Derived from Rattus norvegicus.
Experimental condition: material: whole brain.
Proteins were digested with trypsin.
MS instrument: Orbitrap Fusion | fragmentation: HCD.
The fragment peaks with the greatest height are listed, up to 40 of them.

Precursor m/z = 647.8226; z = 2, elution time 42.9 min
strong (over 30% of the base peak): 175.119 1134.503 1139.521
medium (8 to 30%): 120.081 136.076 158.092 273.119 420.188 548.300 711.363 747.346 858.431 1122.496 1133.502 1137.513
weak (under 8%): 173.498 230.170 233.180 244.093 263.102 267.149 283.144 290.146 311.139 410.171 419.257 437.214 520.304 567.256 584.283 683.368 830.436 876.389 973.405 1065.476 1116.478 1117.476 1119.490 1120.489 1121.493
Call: (+304.21)-NEYFFDR (confidence 0.99)
Elemental formula: C54[13C]7H84N12[15N]2O17 | Precursor mass error: -0.6 ppm | Bonds covered: 6 of 6 | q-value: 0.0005
Ion assignments:
175.119,y1
548.300,b2
120.081,immonium F
711.363,b3
747.346,y5
136.076,immonium Y
858.431,b4
273.119,y2-NH3
420.188,y3-NH3
158.092,y1-NH3
419.257,b1
683.368,a3
437.214,y3
584.283,y4
290.146,y2
567.256,y4-NH3
283.144,int YF-CO
830.436,a4
876.389,y6
311.139,int YF
520.304,a2
263.102,int FD
410.171,int FFD